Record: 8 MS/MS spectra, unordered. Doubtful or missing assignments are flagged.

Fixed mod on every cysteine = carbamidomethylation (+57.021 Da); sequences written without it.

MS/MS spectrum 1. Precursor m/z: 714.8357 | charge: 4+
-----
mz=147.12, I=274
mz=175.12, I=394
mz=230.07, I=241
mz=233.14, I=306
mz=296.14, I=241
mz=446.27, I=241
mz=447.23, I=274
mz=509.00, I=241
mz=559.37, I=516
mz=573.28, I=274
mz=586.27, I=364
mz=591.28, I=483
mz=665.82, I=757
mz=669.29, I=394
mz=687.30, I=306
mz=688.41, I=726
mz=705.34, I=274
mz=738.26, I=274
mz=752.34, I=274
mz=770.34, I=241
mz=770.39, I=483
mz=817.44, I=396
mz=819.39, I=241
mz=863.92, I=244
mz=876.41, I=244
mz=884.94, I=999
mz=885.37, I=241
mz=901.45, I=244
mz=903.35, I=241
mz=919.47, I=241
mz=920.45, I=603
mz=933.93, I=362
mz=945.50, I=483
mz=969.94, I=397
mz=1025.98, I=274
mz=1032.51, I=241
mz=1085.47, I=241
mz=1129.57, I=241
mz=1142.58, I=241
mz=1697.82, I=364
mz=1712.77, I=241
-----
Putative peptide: GGTPYGATTIAGGDGS[+79.9663]RQPSQEELSIAR (80%); else GGTPYGATTIAGGDGSRQPS[+79.9663]QEELSIAR (10%)
Peak annotations (top candidate):
-----
mz=147.12, I=274, ann=unknown
mz=175.12, I=394, ann=y_1
mz=230.07, I=241, ann=unknown
mz=233.14, I=306, ann=unknown
mz=296.14, I=241, ann=unknown
mz=446.27, I=241, ann=y_4
mz=447.23, I=274, ann=unknown
mz=509.00, I=241, ann=unknown
mz=559.37, I=516, ann=unknown
mz=573.28, I=274, ann=unknown
mz=586.27, I=364, ann=b_7-18
mz=591.28, I=483, ann=PYGATT internal
mz=665.82, I=757, ann=unknown
mz=669.29, I=394, ann=unknown
mz=687.30, I=306, ann=b_8-18
mz=688.41, I=726, ann=unknown
mz=705.34, I=274, ann=unknown
mz=738.26, I=274, ann=unknown
mz=752.34, I=274, ann=unknown
mz=770.34, I=241, ann=unknown
mz=770.39, I=483, ann=y_14-98(2+)
mz=817.44, I=396, ann=y_7
mz=819.39, I=241, ann=y_14(2+)
mz=863.92, I=244, ann=b_19-98(2+)
mz=876.41, I=244, ann=unknown
mz=884.94, I=999, ann=y_17-98(2+)
mz=885.37, I=241, ann=unknown
mz=901.45, I=244, ann=b_10-18
mz=903.35, I=241, ann=unknown
mz=919.47, I=241, ann=unknown
mz=920.45, I=603, ann=y_18-98(2+)
mz=933.93, I=362, ann=y_17(2+)
mz=945.50, I=483, ann=y_8
mz=969.94, I=397, ann=unknown
mz=1025.98, I=274, ann=y_19(2+)
mz=1032.51, I=241, ann=unknown
mz=1085.47, I=241, ann=unknown
mz=1129.57, I=241, ann=y_10
mz=1142.58, I=241, ann=unknown
mz=1697.82, I=364, ann=unknown
mz=1712.77, I=241, ann=unknown
-----

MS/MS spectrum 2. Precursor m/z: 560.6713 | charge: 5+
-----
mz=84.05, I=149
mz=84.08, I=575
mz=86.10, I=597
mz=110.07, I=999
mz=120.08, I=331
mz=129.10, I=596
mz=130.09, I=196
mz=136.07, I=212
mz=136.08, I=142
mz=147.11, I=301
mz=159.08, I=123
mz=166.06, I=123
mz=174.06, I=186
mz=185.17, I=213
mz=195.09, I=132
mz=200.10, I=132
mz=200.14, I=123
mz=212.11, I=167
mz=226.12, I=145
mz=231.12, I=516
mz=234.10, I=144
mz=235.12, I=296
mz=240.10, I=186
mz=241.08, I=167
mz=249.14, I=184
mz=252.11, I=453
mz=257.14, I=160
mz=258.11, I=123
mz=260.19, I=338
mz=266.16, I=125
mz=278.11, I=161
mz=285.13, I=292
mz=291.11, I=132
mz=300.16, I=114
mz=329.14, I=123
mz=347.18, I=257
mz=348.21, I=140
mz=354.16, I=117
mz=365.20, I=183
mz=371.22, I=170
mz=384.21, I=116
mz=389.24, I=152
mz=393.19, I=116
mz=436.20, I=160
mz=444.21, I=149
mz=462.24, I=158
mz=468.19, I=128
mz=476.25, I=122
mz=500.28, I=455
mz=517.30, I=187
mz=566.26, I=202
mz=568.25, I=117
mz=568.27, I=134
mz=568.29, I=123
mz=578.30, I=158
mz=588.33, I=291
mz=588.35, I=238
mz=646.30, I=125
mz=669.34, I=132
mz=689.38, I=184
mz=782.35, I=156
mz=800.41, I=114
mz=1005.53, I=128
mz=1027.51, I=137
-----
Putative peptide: KHNLPHNSLNFVFHGGS[+79.9663]GSTAQEIK (45%); else KHNLPHNSLNFVFHGGSGS[+79.9663]TAQEIK (40%); else KHNLPHNS[+79.9663]LNFVFHGGSGSTAQEIK (5%)
Protein: Fructose-bisphosphate aldolase class 2 (fbaA, P0AB72)
Peak annotations (top candidate):
-----
mz=84.05, I=149, ann=unknown
mz=84.08, I=575, ann=unknown
mz=86.10, I=597, ann=imm(L/I)
mz=110.07, I=999, ann=imm(H)
mz=120.08, I=331, ann=imm(F)
mz=129.10, I=596, ann=y_1-18
mz=130.09, I=196, ann=y_1-17
mz=136.07, I=212, ann=unknown
mz=136.08, I=142, ann=unknown
mz=147.11, I=301, ann=y_1
mz=159.08, I=123, ann=unknown
mz=166.06, I=123, ann=unknown
mz=174.06, I=186, ann=unknown
mz=185.17, I=213, ann=unknown
mz=195.09, I=132, ann=unknown
mz=200.10, I=132, ann=unknown
mz=200.14, I=123, ann=unknown
mz=212.11, I=167, ann=unknown
mz=226.12, I=145, ann=unknown
mz=231.12, I=516, ann=unknown
mz=234.10, I=144, ann=unknown
mz=235.12, I=296, ann=unknown
mz=240.10, I=186, ann=unknown
mz=241.08, I=167, ann=unknown
mz=249.14, I=184, ann=b_2-17
mz=252.11, I=453, ann=unknown
mz=257.14, I=160, ann=unknown
mz=258.11, I=123, ann=unknown
mz=260.19, I=338, ann=y_2
mz=266.16, I=125, ann=b_2
mz=278.11, I=161, ann=unknown
mz=285.13, I=292, ann=unknown
mz=291.11, I=132, ann=unknown
mz=300.16, I=114, ann=unknown
mz=329.14, I=123, ann=AQE internal
mz=347.18, I=257, ann=unknown
mz=348.21, I=140, ann=unknown
mz=354.16, I=117, ann=unknown
mz=365.20, I=183, ann=unknown
mz=371.22, I=170, ann=y_3-18
mz=384.21, I=116, ann=unknown
mz=389.24, I=152, ann=y_3
mz=393.19, I=116, ann=unknown
mz=436.20, I=160, ann=unknown
mz=444.21, I=149, ann=unknown
mz=462.24, I=158, ann=HNLP internal
mz=468.19, I=128, ann=unknown
mz=476.25, I=122, ann=b_4-17
mz=500.28, I=455, ann=y_4-17
mz=517.30, I=187, ann=y_4
mz=566.26, I=202, ann=unknown
mz=568.25, I=117, ann=unknown
mz=568.27, I=134, ann=unknown
mz=568.29, I=123, ann=unknown
mz=578.30, I=158, ann=b_10(2+)
mz=588.33, I=291, ann=y_5
mz=588.35, I=238, ann=unknown
mz=646.30, I=125, ann=unknown
mz=669.34, I=132, ann=unknown
mz=689.38, I=184, ann=y_6
mz=782.35, I=156, ann=unknown
mz=800.41, I=114, ann=unknown
mz=1005.53, I=128, ann=unknown
mz=1027.51, I=137, ann=unknown
-----

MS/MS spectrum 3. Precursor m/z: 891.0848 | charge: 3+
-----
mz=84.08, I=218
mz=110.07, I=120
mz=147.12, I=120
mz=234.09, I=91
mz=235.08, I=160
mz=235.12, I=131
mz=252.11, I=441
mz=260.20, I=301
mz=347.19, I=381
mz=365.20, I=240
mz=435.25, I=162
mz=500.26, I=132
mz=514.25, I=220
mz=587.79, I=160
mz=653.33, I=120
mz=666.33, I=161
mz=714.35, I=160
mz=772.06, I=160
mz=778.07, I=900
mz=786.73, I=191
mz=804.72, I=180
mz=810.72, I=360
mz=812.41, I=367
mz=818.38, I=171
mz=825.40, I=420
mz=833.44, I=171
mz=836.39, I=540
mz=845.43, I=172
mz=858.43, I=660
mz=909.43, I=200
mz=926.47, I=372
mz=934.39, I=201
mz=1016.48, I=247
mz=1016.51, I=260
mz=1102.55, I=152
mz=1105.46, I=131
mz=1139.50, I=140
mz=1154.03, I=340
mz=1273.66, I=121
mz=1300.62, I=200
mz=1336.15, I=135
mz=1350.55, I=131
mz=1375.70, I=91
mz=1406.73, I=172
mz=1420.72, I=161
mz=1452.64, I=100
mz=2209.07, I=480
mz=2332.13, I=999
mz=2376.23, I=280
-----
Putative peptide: HNLPHNSLNFVFHGGS[+79.9663]GSTAQEIK (85%); else anything else (15%)
Elemental formula: C114H172N35O38P | Explained intensity: 40% | Bonds covered: 9 of 23 | Protein: Fructose-bisphosphate aldolase class 2 (fbaA, P0AB72)
Peak annotations:
-----
mz=84.08, I=218, ann=imm(K-17)
mz=110.07, I=120, ann=imm(H)
mz=147.12, I=120, ann=unknown
mz=234.09, I=91, ann=unknown
mz=235.08, I=160, ann=b_2-17
mz=235.12, I=131, ann=unknown
mz=252.11, I=441, ann=b_2
mz=260.20, I=301, ann=y_2
mz=347.19, I=381, ann=b_3-18
mz=365.20, I=240, ann=unknown
mz=435.25, I=162, ann=unknown
mz=500.26, I=132, ann=y_4-17
mz=514.25, I=220, ann=b_9(2+)
mz=587.79, I=160, ann=b_10(2+)
mz=653.33, I=120, ann=unknown
mz=666.33, I=161, ann=unknown
mz=714.35, I=160, ann=unknown
mz=772.06, I=160, ann=unknown
mz=778.07, I=900, ann=unknown
mz=786.73, I=191, ann=unknown
mz=804.72, I=180, ann=unknown
mz=810.72, I=360, ann=unknown
mz=812.41, I=367, ann=unknown
mz=818.38, I=171, ann=unknown
mz=825.40, I=420, ann=unknown
mz=833.44, I=171, ann=y_8
mz=836.39, I=540, ann=b_15(2+)
mz=845.43, I=172, ann=unknown
mz=858.43, I=660, ann=p-98(3+)
mz=909.43, I=200, ann=unknown
mz=926.47, I=372, ann=unknown
mz=934.39, I=201, ann=unknown
mz=1016.48, I=247, ann=unknown
mz=1016.51, I=260, ann=y_11-98
mz=1102.55, I=152, ann=unknown
mz=1105.46, I=131, ann=unknown
mz=1139.50, I=140, ann=unknown
mz=1154.03, I=340, ann=y_21(2+)
mz=1273.66, I=121, ann=b_11
mz=1300.62, I=200, ann=y_13-98
mz=1336.15, I=135, ann=unknown
mz=1350.55, I=131, ann=unknown
mz=1375.70, I=91, ann=unknown
mz=1406.73, I=172, ann=unknown
mz=1420.72, I=161, ann=b_12
mz=1452.64, I=100, ann=unknown
mz=2209.07, I=480, ann=y_21-98
mz=2332.13, I=999, ann=unknown
mz=2376.23, I=280, ann=unknown
-----

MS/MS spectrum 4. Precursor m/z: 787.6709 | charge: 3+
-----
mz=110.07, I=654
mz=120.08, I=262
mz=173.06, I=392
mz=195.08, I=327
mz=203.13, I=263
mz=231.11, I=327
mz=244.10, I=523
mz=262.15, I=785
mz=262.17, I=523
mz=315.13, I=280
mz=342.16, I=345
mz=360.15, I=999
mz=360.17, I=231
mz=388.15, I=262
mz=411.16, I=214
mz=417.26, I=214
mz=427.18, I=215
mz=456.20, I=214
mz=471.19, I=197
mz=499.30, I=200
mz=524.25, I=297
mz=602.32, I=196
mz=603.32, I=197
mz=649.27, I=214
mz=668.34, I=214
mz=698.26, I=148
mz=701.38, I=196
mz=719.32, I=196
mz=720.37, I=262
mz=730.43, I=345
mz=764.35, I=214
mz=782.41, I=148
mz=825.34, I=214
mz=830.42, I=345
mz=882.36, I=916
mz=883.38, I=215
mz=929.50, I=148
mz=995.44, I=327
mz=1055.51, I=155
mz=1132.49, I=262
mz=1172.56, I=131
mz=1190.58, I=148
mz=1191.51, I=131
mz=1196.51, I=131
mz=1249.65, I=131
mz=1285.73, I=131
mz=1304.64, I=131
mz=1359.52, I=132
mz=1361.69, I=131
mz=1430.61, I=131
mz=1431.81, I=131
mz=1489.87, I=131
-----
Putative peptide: T[+79.9663]FEVLATNGDTHLGGEDFDSR (80%); else TFEVLAT[+79.9663]NGDTHLGGEDFDSR (5%); else anything else (15%)
Protein: Chaperone protein DnaK (dnaK, P0A6Z0)
Peak annotations (top candidate):
-----
mz=110.07, I=654, ann=imm(H)
mz=120.08, I=262, ann=imm(F)
mz=173.06, I=392, ann=unknown
mz=195.08, I=327, ann=unknown
mz=203.13, I=263, ann=unknown
mz=231.11, I=327, ann=unknown
mz=244.10, I=523, ann=unknown
mz=262.15, I=785, ann=unknown
mz=262.17, I=523, ann=unknown
mz=315.13, I=280, ann=unknown
mz=342.16, I=345, ann=unknown
mz=360.15, I=999, ann=b_3-98
mz=360.17, I=231, ann=unknown
mz=388.15, I=262, ann=TNGD internal
mz=411.16, I=214, ann=GDTH internal
mz=417.26, I=214, ann=unknown
mz=427.18, I=215, ann=unknown
mz=456.20, I=214, ann=unknown
mz=471.19, I=197, ann=unknown
mz=499.30, I=200, ann=unknown
mz=524.25, I=297, ann=y_4
mz=602.32, I=196, ann=unknown
mz=603.32, I=197, ann=unknown
mz=649.27, I=214, ann=unknown
mz=668.34, I=214, ann=unknown
mz=698.26, I=148, ann=unknown
mz=701.38, I=196, ann=unknown
mz=719.32, I=196, ann=unknown
mz=720.37, I=262, ann=unknown
mz=730.43, I=345, ann=unknown
mz=764.35, I=214, ann=unknown
mz=782.41, I=148, ann=unknown
mz=825.34, I=214, ann=y_7
mz=830.42, I=345, ann=unknown
mz=882.36, I=916, ann=y_8
mz=883.38, I=215, ann=unknown
mz=929.50, I=148, ann=unknown
mz=995.44, I=327, ann=y_9
mz=1055.51, I=155, ann=unknown
mz=1132.49, I=262, ann=y_10
mz=1172.56, I=131, ann=unknown
mz=1190.58, I=148, ann=unknown
mz=1191.51, I=131, ann=unknown
mz=1196.51, I=131, ann=unknown
mz=1249.65, I=131, ann=unknown
mz=1285.73, I=131, ann=unknown
mz=1304.64, I=131, ann=unknown
mz=1359.52, I=132, ann=unknown
mz=1361.69, I=131, ann=unknown
mz=1430.61, I=131, ann=unknown
mz=1431.81, I=131, ann=unknown
mz=1489.87, I=131, ann=unknown
-----

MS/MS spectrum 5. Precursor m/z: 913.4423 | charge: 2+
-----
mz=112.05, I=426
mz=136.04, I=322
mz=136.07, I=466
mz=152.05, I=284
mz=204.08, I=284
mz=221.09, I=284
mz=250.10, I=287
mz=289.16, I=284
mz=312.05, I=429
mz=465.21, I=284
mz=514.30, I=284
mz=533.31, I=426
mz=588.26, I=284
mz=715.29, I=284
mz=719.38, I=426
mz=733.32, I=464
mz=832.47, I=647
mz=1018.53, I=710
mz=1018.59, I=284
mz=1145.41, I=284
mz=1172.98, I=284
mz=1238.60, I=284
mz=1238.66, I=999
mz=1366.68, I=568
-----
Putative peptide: ESGWQGYWIDAASSLR (90%)
Elemental formula: C82H116N22O26 | Explained intensity: 32% | Bonds covered: 6 of 15 | Protein: Aspartate-semialdehyde dehydrogenase (asd, P0A9R0)
Peak annotations:
-----
mz=112.05, I=426, ann=unknown
mz=136.04, I=322, ann=unknown
mz=136.07, I=466, ann=unknown
mz=152.05, I=284, ann=unknown
mz=204.08, I=284, ann=unknown
mz=221.09, I=284, ann=unknown
mz=250.10, I=287, ann=unknown
mz=289.16, I=284, ann=unknown
mz=312.05, I=429, ann=unknown
mz=465.21, I=284, ann=unknown
mz=514.30, I=284, ann=unknown
mz=533.31, I=426, ann=y_5
mz=588.26, I=284, ann=unknown
mz=715.29, I=284, ann=unknown
mz=719.38, I=426, ann=y_7
mz=733.32, I=464, ann=unknown
mz=832.47, I=647, ann=y_8
mz=1018.53, I=710, ann=y_9
mz=1018.59, I=284, ann=unknown
mz=1145.41, I=284, ann=unknown
mz=1172.98, I=284, ann=unknown
mz=1238.60, I=284, ann=y_11
mz=1238.66, I=999, ann=unknown
mz=1366.68, I=568, ann=y_12
-----

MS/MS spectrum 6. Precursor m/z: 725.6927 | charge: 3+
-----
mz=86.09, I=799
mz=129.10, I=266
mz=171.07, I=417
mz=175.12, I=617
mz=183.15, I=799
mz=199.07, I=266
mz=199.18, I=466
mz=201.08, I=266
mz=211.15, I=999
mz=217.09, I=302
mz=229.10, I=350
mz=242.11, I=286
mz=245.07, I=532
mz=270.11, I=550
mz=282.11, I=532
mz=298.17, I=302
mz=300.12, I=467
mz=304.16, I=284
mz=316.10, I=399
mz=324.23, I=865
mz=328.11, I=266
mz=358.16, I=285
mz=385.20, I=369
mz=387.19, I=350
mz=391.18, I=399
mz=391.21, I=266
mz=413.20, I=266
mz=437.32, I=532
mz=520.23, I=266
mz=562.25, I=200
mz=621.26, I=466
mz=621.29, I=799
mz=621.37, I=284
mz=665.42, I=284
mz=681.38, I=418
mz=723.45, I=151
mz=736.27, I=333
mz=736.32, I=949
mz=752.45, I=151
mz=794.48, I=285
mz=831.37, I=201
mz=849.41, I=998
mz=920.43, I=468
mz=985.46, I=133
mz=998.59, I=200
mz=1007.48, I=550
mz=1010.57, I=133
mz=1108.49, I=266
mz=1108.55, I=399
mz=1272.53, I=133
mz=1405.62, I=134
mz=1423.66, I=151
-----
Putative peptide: DSPILILDEATSALDTESER (90%)
Elemental formula: C91H151N23O38 | Explained intensity: 40% | Bonds covered: 9 of 19 | Protein: ATP-dependent lipid A-core flippase (msbA, P60753)
Peak annotations:
-----
mz=86.09, I=799, ann=imm(L/I)
mz=129.10, I=266, ann=unknown
mz=171.07, I=417, ann=unknown
mz=175.12, I=617, ann=y_1
mz=183.15, I=799, ann=unknown
mz=199.07, I=266, ann=unknown
mz=199.18, I=466, ann=unknown
mz=201.08, I=266, ann=unknown
mz=211.15, I=999, ann=unknown
mz=217.09, I=302, ann=unknown
mz=229.10, I=350, ann=unknown
mz=242.11, I=286, ann=unknown
mz=245.07, I=532, ann=unknown
mz=270.11, I=550, ann=unknown
mz=282.11, I=532, ann=b_3-18
mz=298.17, I=302, ann=SPI internal
mz=300.12, I=467, ann=b_3
mz=304.16, I=284, ann=y_2
mz=316.10, I=399, ann=unknown
mz=324.23, I=865, ann=PIL internal
mz=328.11, I=266, ann=unknown
mz=358.16, I=285, ann=unknown
mz=385.20, I=369, ann=a_4
mz=387.19, I=350, ann=SALD internal
mz=391.18, I=399, ann=unknown
mz=391.21, I=266, ann=unknown
mz=413.20, I=266, ann=b_4
mz=437.32, I=532, ann=unknown
mz=520.23, I=266, ann=y_4
mz=562.25, I=200, ann=unknown
mz=621.26, I=466, ann=unknown
mz=621.29, I=799, ann=y_5
mz=621.37, I=284, ann=b_6-18
mz=665.42, I=284, ann=PILILD internal
mz=681.38, I=418, ann=unknown
mz=723.45, I=151, ann=unknown
mz=736.27, I=333, ann=unknown
mz=736.32, I=949, ann=y_6
mz=752.45, I=151, ann=b_7
mz=794.48, I=285, ann=unknown
mz=831.37, I=201, ann=y_7-18
mz=849.41, I=998, ann=unknown
mz=920.43, I=468, ann=y_8
mz=985.46, I=133, ann=unknown
mz=998.59, I=200, ann=unknown
mz=1007.48, I=550, ann=unknown
mz=1010.57, I=133, ann=unknown
mz=1108.49, I=266, ann=unknown
mz=1108.55, I=399, ann=unknown
mz=1272.53, I=133, ann=unknown
mz=1405.62, I=134, ann=y_13-18
mz=1423.66, I=151, ann=unknown
-----

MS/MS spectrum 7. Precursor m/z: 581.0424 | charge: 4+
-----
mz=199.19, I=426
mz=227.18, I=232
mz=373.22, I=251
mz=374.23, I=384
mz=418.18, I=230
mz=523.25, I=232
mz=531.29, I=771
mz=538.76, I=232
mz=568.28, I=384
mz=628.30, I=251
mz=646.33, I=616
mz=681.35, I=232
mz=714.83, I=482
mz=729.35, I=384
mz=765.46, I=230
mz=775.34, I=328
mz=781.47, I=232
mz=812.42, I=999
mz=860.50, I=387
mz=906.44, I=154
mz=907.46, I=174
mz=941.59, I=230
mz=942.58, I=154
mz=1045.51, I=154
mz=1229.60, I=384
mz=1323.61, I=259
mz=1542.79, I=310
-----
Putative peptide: IIGIDLGTTNSCVAIM[+15.9949]DGTTPR (90%)
Elemental formula: C96H165N27O35S2 | Explained intensity: 37% | Bonds covered: 6 of 21 | Protein: Chaperone protein DnaK (dnaK, P0A6Z0)
Peak annotations:
-----
mz=199.19, I=426, ann=unknown
mz=227.18, I=232, ann=b_2
mz=373.22, I=251, ann=y_3
mz=374.23, I=384, ann=unknown
mz=418.18, I=230, ann=SCVA internal
mz=523.25, I=232, ann=unknown
mz=531.29, I=771, ann=y_5
mz=538.76, I=232, ann=unknown
mz=568.28, I=384, ann=unknown
mz=628.30, I=251, ann=y_6-18
mz=646.33, I=616, ann=y_6
mz=681.35, I=232, ann=unknown
mz=714.83, I=482, ann=unknown
mz=729.35, I=384, ann=unknown
mz=765.46, I=230, ann=b_8-18
mz=775.34, I=328, ann=y_7-18
mz=781.47, I=232, ann=unknown
mz=812.42, I=999, ann=unknown
mz=860.50, I=387, ann=unknown
mz=906.44, I=154, ann=y_8
mz=907.46, I=174, ann=unknown
mz=941.59, I=230, ann=unknown
mz=942.58, I=154, ann=unknown
mz=1045.51, I=154, ann=unknown
mz=1229.60, I=384, ann=unknown
mz=1323.61, I=259, ann=y_12
mz=1542.79, I=310, ann=unknown
-----

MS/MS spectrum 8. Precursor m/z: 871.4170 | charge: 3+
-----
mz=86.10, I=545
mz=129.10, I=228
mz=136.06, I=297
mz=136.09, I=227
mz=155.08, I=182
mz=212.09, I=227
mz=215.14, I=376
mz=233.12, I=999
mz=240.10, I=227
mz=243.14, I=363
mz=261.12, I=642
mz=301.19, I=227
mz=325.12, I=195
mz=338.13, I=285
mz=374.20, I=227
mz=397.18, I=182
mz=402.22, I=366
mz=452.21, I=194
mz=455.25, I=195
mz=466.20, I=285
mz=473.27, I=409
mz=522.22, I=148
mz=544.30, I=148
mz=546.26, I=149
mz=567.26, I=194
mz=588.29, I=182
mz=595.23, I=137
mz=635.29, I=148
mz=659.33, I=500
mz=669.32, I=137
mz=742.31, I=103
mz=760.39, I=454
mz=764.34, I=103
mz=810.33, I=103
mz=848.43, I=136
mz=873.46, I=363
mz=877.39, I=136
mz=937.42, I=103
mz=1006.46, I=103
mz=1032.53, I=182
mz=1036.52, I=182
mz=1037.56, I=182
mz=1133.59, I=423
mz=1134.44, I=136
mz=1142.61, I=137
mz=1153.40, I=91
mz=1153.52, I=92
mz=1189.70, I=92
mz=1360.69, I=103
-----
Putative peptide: IELS[+79.9663]SAQQTDVNLPYITADATGPK (40%); else IELSS[+79.9663]AQQTDVNLPYITADATGPK (40%); else IELSSAQQT[+79.9663]DVNLPYITADATGPK (10%)
Protein: Chaperone protein DnaK (dnaK, P0A6Z0)
Peak annotations (top candidate):
-----
mz=86.10, I=545, ann=imm(L/I)
mz=129.10, I=228, ann=y_1-18
mz=136.06, I=297, ann=unknown
mz=136.09, I=227, ann=unknown
mz=155.08, I=182, ann=unknown
mz=212.09, I=227, ann=unknown
mz=215.14, I=376, ann=a_2
mz=233.12, I=999, ann=unknown
mz=240.10, I=227, ann=unknown
mz=243.14, I=363, ann=b_2
mz=261.12, I=642, ann=unknown
mz=301.19, I=227, ann=y_3
mz=325.12, I=195, ann=unknown
mz=338.13, I=285, ann=unknown
mz=374.20, I=227, ann=unknown
mz=397.18, I=182, ann=unknown
mz=402.22, I=366, ann=unknown
mz=452.21, I=194, ann=unknown
mz=455.25, I=195, ann=unknown
mz=466.20, I=285, ann=unknown
mz=473.27, I=409, ann=y_5
mz=522.22, I=148, ann=unknown
mz=544.30, I=148, ann=unknown
mz=546.26, I=149, ann=unknown
mz=567.26, I=194, ann=unknown
mz=588.29, I=182, ann=y_6
mz=595.23, I=137, ann=unknown
mz=635.29, I=148, ann=unknown
mz=659.33, I=500, ann=y_7
mz=669.32, I=137, ann=unknown
mz=742.31, I=103, ann=unknown
mz=760.39, I=454, ann=y_8
mz=764.34, I=103, ann=unknown
mz=810.33, I=103, ann=unknown
mz=848.43, I=136, ann=unknown
mz=873.46, I=363, ann=y_9
mz=877.39, I=136, ann=unknown
mz=937.42, I=103, ann=b_8
mz=1006.46, I=103, ann=unknown
mz=1032.53, I=182, ann=unknown
mz=1036.52, I=182, ann=y_10
mz=1037.56, I=182, ann=unknown
mz=1133.59, I=423, ann=y_11
mz=1134.44, I=136, ann=unknown
mz=1142.61, I=137, ann=unknown
mz=1153.40, I=91, ann=unknown
mz=1153.52, I=92, ann=unknown
mz=1189.70, I=92, ann=unknown
mz=1360.69, I=103, ann=y_13
-----

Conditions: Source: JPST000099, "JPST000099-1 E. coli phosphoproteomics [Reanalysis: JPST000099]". Sampled organism(s): Escherichia coli. The sample was digested using trypsin. The instrument in this experiment was TripleTOF 5600.